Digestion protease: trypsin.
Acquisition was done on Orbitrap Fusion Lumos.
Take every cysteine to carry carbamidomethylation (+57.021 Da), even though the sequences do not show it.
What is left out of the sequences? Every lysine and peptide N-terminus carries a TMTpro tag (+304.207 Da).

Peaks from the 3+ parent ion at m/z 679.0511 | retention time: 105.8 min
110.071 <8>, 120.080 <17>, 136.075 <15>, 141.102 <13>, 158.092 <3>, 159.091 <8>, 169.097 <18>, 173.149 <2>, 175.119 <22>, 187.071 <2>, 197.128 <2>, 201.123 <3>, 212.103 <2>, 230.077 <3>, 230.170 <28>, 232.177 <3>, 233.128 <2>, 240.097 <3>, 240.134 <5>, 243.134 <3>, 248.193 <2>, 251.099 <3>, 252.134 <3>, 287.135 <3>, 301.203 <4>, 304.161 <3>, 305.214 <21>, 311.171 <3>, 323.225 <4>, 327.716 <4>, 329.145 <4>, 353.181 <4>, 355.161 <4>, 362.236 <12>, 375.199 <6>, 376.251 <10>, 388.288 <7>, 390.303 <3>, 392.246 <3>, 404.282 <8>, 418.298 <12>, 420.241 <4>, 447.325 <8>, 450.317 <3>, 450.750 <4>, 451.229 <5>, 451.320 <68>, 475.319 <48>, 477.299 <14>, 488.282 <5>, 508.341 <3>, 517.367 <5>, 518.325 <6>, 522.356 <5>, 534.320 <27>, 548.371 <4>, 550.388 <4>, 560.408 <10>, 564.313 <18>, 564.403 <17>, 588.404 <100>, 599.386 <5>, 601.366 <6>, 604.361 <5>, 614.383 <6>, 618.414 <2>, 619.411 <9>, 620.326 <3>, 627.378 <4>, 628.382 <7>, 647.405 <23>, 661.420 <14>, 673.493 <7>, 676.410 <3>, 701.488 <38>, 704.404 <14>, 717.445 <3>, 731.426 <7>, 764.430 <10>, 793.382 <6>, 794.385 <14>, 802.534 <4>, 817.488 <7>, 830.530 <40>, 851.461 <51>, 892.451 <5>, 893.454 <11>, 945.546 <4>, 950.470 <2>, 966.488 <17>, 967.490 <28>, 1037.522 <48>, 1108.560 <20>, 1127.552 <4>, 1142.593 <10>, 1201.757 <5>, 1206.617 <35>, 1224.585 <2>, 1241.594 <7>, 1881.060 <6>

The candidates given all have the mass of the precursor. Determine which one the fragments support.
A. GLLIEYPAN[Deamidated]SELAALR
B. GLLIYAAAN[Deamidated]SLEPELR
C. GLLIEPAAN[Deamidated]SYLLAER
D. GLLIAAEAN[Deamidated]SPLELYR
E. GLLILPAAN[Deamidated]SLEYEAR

The answer is C. Matched b and y ions stand at 6 for A, 5 for B, 15 for C, 5 for D and 6 for E.

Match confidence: near certain, 99%
Marked peaks:
136.08: Y immonium
141.10: PA-CO internal
158.09: y1-NH3
169.10: PA internal
175.12: y1
187.07: AN[Deamidated] internal
240.13: PAA internal
243.13: IE internal
287.14: y2-NH3
304.16: y2
305.21: whole tag
355.16: PAAN[Deamidated] internal
362.24: b1
375.20: y3
447.33: a2
475.32: b2
488.28: y4
560.41: a3
588.40: b3
601.37: y5
673.49: a4
701.49: b4
764.43: y6
802.53: a5
830.53: b5
851.46: y7
966.49: y8
1037.52: y9
1108.56: y10